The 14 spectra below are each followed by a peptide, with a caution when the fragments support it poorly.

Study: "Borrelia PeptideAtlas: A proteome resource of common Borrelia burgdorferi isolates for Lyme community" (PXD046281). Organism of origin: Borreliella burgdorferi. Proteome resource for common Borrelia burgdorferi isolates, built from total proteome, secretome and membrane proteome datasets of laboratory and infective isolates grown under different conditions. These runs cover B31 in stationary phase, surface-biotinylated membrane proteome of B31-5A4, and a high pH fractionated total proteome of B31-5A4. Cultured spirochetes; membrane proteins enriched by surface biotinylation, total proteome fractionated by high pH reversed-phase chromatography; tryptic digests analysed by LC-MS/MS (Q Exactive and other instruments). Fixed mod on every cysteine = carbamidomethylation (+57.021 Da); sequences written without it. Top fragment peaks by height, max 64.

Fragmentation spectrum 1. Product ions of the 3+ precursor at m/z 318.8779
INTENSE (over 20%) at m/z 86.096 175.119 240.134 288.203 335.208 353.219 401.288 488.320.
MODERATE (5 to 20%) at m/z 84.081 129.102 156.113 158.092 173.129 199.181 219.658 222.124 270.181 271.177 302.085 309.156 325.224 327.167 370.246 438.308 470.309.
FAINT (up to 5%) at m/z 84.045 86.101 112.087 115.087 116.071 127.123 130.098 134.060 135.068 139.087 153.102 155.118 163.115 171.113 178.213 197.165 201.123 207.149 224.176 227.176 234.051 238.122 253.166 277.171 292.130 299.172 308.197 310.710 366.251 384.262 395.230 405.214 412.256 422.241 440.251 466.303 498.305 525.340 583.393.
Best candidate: (pyro)-EKLISILR with an M+1 precursor (firm, 99%)
Bonds covered: 6 of 7
Ions assigned: 84.045 (a1+); 84.081 (imm. K-NH3); 86.096 (imm. L/I); 112.087 (imm. R-NH3); 158.092 (y1-NH3+); 173.129 (internal IS-CO); 175.119 (y1+); 199.181 (internal LI-CO); 201.123 (internal IS); 222.124 (b2-H2O+); 227.176 (internal LI); 240.134 (b2+); 271.177 (y2-NH3+); 277.171 (b5++); 288.203 (y2+); 325.224 (a3+); 335.208 (b3-H2O+); 353.219 (b3+); 384.262 (y3-NH3+); 401.288 (y3+); 438.308 (a4+); 466.303 (b4+); 470.309 (y4-H2O+); 488.320 (y4+); 583.393 (y5-H2O+)

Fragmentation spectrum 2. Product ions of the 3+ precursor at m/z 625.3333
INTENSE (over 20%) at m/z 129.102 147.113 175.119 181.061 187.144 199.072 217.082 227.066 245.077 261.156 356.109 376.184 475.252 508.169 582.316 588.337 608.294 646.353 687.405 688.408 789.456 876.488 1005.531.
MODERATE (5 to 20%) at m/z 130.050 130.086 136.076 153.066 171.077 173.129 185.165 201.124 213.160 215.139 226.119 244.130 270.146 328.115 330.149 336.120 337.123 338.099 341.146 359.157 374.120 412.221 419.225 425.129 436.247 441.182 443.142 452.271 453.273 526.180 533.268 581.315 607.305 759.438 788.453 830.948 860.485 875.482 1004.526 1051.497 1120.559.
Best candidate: no confident match

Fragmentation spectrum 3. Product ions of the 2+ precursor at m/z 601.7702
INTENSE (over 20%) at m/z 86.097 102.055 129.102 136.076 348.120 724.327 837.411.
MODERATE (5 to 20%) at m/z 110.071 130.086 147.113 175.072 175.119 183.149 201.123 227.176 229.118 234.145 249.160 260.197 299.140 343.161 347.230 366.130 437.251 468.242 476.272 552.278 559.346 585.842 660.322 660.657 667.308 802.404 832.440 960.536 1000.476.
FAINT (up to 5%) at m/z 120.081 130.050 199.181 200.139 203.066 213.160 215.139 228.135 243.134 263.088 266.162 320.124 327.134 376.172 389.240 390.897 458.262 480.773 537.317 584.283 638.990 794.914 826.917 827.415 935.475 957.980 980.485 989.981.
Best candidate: unassigned

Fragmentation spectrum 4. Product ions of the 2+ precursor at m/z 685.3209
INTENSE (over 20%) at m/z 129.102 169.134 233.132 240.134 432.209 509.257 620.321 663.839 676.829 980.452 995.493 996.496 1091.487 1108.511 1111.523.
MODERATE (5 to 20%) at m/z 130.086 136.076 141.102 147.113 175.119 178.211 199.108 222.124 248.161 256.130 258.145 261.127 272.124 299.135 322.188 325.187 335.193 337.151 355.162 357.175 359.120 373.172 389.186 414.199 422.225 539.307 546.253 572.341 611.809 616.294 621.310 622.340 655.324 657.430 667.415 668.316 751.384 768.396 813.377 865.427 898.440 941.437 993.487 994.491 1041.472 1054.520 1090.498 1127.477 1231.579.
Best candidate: M(ox)IQDNEISSSTK with an M+1 precursor (firm, 99%)
Bonds covered: 10 of 11
Ions assigned: 129.102 (y1-H2O+); 130.086 (y1-NH3+); 147.113 (y1+); 233.132 (a2+); 248.161 (y2+); 261.127 (b2+); 325.187 (b3-CH4SO+); 335.193 (y3+); 357.175 (internal IQD); 359.120 (internal DNE); 389.186 (b3+); 422.225 (y4+); 509.257 (y5+); 622.340 (y6+); 751.384 (y7+); 865.427 (y8+); 980.452 (y9+); 1090.498 (y10-H2O+); 1091.487 (y10-NH3+); 1108.511 (y10+)

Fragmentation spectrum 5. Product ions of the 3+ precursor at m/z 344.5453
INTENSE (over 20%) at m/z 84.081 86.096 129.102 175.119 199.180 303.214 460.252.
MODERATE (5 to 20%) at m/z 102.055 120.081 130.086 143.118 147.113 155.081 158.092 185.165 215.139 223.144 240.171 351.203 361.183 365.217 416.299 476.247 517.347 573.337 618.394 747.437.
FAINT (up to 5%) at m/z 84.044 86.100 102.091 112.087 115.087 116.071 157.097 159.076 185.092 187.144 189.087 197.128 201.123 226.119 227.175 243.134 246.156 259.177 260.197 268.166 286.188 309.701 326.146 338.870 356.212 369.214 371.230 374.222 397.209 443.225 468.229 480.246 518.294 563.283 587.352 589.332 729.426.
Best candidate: no reliable match

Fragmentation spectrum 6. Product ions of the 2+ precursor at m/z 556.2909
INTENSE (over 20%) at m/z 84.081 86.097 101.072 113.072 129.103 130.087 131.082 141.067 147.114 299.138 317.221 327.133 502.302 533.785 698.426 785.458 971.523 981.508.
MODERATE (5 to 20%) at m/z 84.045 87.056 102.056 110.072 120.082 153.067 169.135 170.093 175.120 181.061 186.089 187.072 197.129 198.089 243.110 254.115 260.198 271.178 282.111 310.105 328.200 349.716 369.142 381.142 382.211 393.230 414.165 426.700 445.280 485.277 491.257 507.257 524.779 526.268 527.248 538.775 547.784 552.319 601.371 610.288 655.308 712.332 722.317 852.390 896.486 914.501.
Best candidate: no reliable match

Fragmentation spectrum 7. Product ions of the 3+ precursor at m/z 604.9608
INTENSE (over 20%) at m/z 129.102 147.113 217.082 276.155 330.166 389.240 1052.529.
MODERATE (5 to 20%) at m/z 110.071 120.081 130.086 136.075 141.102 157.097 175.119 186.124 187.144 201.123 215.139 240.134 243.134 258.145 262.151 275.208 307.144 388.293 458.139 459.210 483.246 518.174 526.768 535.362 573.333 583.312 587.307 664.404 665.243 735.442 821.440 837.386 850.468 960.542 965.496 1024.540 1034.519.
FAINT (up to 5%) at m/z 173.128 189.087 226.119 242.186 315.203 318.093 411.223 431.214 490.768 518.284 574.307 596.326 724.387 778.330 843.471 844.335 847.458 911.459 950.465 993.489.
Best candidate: no confident match

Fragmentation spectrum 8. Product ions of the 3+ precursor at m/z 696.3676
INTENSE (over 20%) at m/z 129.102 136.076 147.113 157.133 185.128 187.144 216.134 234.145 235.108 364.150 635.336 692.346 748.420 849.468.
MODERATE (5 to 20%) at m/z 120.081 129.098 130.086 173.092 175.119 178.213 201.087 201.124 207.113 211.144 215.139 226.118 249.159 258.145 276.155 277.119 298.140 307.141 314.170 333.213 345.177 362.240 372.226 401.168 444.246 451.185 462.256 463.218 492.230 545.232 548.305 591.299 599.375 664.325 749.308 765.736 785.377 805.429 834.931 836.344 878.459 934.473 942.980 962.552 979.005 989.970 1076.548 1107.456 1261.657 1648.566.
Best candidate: unidentified

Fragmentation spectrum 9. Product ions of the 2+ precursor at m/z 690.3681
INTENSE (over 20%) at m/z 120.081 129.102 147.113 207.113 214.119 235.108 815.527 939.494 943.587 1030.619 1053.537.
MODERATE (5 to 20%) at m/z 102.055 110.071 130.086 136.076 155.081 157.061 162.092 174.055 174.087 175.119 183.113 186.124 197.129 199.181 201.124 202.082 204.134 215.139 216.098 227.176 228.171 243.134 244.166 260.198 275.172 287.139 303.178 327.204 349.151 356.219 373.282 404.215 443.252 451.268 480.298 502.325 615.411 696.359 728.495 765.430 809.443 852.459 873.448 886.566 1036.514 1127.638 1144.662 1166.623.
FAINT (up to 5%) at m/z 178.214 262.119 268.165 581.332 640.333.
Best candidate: SFNSGASIIELIK with an M+1 precursor (good, 85%); alternatively SFN(deam)SGASIIELIK (speculative, 5%)
The extra dalton could be deamidation or an isotope peak.
Bonds covered: 11 of 12
Ions assigned for the first candidate: 102.055 (imm. E); 120.081 (imm. F); 129.102 (y1-H2O+); 130.086 (y1-NH3+); 147.113 (y1+); 207.113 (a2+); 216.098 (internal SGA); 235.108 (b2+); 260.198 (y2+); 349.151 (b3+); 356.219 (internal IIE); 373.282 (y3+); 443.252 (internal SIIE); 502.325 (y4+); 615.411 (y5+); 728.495 (y6+); 815.527 (y7+); 886.566 (y8+); 943.587 (y9+); 1030.619 (y10+); 1127.638 (y11-NH3+); 1144.662 (y11+)

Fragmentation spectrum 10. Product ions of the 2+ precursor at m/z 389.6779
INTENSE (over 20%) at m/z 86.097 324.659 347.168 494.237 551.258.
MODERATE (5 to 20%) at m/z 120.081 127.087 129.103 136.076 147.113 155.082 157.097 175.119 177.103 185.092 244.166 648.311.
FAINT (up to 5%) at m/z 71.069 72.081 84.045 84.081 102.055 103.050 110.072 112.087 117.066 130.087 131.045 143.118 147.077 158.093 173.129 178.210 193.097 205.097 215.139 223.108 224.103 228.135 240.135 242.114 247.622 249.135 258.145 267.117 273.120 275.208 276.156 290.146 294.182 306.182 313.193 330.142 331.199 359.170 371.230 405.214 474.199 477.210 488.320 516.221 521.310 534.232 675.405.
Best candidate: (ac)-SPGFGDR with an M+1 precursor (good, 90%)
Bonds covered: 6 of 6
Ions assigned: 102.055 (a1+); 112.087 (imm. R-NH3); 120.081 (imm. F); 127.087 (internal PG-CO); 155.082 (internal PG); 158.093 (y1-NH3+); 175.119 (y1+); 177.103 (internal GF-CO); 205.097 (internal GF); 247.622 (y4++); 273.120 (y2-NH3+); 290.146 (y2+); 324.659 (y6++); 330.142 (y3-NH3+); 347.168 (y3+); 359.170 (internal PGFG); 474.199 (internal PGFGD); 477.210 (y4-NH3+); 494.237 (y4+); 534.232 (y5-NH3+); 551.258 (y5+); 648.311 (y6+)

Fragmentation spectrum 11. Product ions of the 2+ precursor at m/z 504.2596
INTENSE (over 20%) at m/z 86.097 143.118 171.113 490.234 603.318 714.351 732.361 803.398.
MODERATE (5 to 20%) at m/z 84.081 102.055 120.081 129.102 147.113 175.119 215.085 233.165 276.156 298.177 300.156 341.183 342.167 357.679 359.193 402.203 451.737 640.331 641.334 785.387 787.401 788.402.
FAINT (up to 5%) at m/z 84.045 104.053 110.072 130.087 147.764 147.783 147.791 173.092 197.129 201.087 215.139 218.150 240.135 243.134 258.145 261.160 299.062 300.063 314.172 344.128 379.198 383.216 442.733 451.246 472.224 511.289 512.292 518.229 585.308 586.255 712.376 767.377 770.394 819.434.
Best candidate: (ac)-KSFVN(deam)VN(deam)R (good, 95%)
Bonds covered: 4 of 7
Ions assigned: 84.081 (imm. K-NH3); 120.081 (imm. F); 143.118 (a1+); 171.113 (b1+); 175.119 (y1+); 240.135 (b2-H2O+); 258.145 (b2+); 314.172 (internal VN(deam)V); 603.318 (y5+)

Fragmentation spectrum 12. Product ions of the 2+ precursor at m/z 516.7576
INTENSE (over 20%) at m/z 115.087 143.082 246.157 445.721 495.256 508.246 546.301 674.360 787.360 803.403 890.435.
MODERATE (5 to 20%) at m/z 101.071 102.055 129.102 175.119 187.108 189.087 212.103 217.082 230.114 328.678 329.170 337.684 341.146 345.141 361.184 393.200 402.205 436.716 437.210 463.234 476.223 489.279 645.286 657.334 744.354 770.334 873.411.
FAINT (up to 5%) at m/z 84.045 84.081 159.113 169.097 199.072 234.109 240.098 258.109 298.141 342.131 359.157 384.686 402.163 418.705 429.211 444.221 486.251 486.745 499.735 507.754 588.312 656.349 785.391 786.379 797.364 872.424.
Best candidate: (ac)-VSEQGKDAR with an M+1 precursor (good, 90%)
Bonds covered: 8 of 8
Ions assigned: 84.045 (imm. E-H2O); 84.081 (imm. K-NH3); 101.071 (imm. Q); 102.055 (imm. E); 175.119 (y1+); 189.087 (internal SE-CO); 199.072 (internal SE-H2O); 217.082 (internal SE); 230.114 (internal EQ-CO); 240.098 (internal EQ-H2O); 246.157 (y2+); 258.109 (internal EQ); 328.678 (y6-H2O++); 329.170 (y6-NH3++); 337.684 (y6++); 345.141 (internal SEQ); 361.184 (y3+); 393.200 (y7-H2O++); 402.163 (internal SEQG); 402.205 (y7++); 429.211 (internal QGKD); 436.716 (y8-H2O++); 437.210 (y8-NH3++); 445.721 (y8++); 489.279 (y4+); 546.301 (y5+); 656.349 (y6-H2O+); 657.334 (y6-NH3+); 674.360 (y6+); 785.391 (y7-H2O+); 803.403 (y7+); 872.424 (y8-H2O+); 873.411 (y8-NH3+); 890.435 (y8+)

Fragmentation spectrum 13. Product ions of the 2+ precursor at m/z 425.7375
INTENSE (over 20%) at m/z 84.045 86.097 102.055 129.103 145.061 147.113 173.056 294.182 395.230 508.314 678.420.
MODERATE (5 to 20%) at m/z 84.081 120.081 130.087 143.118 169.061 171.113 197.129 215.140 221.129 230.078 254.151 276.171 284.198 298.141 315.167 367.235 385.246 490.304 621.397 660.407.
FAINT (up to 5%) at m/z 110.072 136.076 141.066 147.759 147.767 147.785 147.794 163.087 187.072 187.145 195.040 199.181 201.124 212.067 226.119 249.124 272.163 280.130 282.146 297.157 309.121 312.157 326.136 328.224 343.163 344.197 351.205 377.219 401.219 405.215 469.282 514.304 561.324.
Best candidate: (ac)-EGILTFK with an M+1 precursor (good, 90%)
Bonds covered: 6 of 6
Ions assigned: 84.045 (imm. E-H2O); 84.081 (imm. K-NH3); 86.097 (imm. L/I); 102.055 (imm. E); 120.081 (imm. F); 129.103 (y1-H2O+); 130.087 (y1-NH3+); 143.118 (internal GI-CO); 147.113 (y1+); 171.113 (internal GI); 187.145 (internal LT-CO); 197.129 (internal LT-H2O); 215.140 (internal LT); 221.129 (internal TF-CO); 249.124 (internal TF); 276.171 (y2-H2O+); 284.198 (internal GIL); 294.182 (y2+); 328.224 (internal ILT); 377.219 (y3-H2O+); 385.246 (internal GILT); 395.230 (y3+); 490.304 (y4-H2O+); 508.314 (y4+); 621.397 (y5+); 660.407 (y6-H2O+); 678.420 (y6+)

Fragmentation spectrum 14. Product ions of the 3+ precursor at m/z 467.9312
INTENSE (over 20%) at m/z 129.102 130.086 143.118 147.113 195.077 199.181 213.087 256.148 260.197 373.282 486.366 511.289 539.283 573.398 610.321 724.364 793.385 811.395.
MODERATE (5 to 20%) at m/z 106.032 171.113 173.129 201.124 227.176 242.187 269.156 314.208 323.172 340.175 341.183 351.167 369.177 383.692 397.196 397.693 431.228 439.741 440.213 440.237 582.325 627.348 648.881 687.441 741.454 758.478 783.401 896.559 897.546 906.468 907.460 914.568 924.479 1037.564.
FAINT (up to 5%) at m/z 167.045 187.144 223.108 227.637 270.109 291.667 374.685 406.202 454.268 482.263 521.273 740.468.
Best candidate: not identified